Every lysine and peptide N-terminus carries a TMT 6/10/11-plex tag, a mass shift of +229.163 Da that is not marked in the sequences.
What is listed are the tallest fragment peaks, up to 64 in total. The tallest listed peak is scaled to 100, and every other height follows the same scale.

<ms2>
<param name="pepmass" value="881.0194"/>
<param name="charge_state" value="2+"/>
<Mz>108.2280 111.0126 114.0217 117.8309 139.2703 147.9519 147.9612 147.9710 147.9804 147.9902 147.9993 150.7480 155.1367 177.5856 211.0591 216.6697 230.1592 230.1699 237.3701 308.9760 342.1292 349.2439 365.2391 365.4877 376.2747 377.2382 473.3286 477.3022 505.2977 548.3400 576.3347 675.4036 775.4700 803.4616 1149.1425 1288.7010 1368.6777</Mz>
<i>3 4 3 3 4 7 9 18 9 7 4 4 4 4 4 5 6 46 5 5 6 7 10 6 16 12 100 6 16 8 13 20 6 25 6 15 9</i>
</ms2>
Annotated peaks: 376.2747 [y1] | 473.3286 [y2] | 377.2382 [b1] | 505.2977 [b2] | 576.3347 [b3] | 675.4036 [b4] | 803.4616 [b5] | 1288.7010 [b10] | 349.2439 [a1] | 477.3022 [a2] | 548.3400 [a3] | 775.4700 [a5] | 230.1699 [whole tag]
Sequence: FQAVQISGLDPK 99%
Formula: C75[13C]8H135N17[15N]2O22
Theoretical neutral mass: 1760.0238 Da
Precursor mass error: +0.2 ppm
Explained intensity: 67%
Bond coverage: 7 of 11
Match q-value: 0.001
Neutral mass: 1760.024 Da

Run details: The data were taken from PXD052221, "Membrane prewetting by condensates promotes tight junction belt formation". Taxonomy: Canis lupus familiaris. Conditions of this sample: strain: MDCK-II. Protease used: trypsin. Instrument used: Orbitrap Fusion Lumos.